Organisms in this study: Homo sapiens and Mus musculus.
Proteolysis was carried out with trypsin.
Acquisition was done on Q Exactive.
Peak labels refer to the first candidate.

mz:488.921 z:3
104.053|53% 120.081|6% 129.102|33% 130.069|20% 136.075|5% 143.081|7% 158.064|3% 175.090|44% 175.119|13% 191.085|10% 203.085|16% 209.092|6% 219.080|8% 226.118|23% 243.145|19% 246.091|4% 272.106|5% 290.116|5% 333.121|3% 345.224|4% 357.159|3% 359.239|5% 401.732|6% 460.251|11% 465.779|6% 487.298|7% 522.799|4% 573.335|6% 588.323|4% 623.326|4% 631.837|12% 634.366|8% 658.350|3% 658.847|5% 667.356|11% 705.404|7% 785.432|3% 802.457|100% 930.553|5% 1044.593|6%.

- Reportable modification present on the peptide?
  No.

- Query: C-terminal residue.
  Arginine (R).

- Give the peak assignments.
  * 175.12 = y1
* 359.24 = y3
* 487.30 = y4
* 634.37 = y5
* 705.40 = y6
* 802.46 = y7
* 401.73 = y7++
* 930.55 = y8
* 465.78 = y8++
* 1044.59 = y9
* 522.80 = y9++
* 588.32 = y10++
* 631.84 = y11++
* 667.36 = y12++
* 203.09 = b2
* 290.12 = b3
* 785.43 = y7-NH3
* 623.33 = y11-NH3++
* 658.35 = y12-H2O++
* 658.85 = y12-NH3++
* 272.11 = b3-H2O
* 175.09 = a2
* 191.09 = int. SM-CO
* 219.08 = int. SM
* 243.15 = int. NK
* 246.09 = int. MN
* 333.12 = int. SMN
* 460.25 = int. FQAI
* 104.05 = M immonium
* 120.08 = F immonium

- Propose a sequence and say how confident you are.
  MASMNKPAFQAIR
Match probability: 0.99

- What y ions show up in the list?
  y1, y3, y4, y5, y6, y7, y8, y9, y10, y11 and y12.